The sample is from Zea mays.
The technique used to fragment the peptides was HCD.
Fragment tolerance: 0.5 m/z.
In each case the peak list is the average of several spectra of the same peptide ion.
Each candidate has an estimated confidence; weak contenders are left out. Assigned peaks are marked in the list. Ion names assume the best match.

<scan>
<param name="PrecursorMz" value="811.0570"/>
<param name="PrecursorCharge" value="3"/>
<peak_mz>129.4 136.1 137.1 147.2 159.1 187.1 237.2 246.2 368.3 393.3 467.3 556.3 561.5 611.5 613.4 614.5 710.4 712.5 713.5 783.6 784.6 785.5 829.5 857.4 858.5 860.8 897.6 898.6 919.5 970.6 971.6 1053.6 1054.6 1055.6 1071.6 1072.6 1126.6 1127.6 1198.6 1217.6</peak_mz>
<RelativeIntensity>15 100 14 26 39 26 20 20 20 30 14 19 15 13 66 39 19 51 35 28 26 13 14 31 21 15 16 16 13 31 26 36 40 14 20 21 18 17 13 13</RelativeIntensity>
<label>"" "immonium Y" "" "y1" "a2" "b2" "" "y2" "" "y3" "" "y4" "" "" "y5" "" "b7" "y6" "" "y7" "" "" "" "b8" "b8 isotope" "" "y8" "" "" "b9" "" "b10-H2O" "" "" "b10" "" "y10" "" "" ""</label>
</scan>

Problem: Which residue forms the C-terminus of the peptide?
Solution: Lysine [K].

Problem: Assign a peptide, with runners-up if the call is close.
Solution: {"DADGLTHFLTYADNNAVGYFVK": "almost certain, 99%"}

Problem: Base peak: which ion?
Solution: The ion observed at m/z 136.1 is immonium Y. It represents the immonium ion of tyrosine.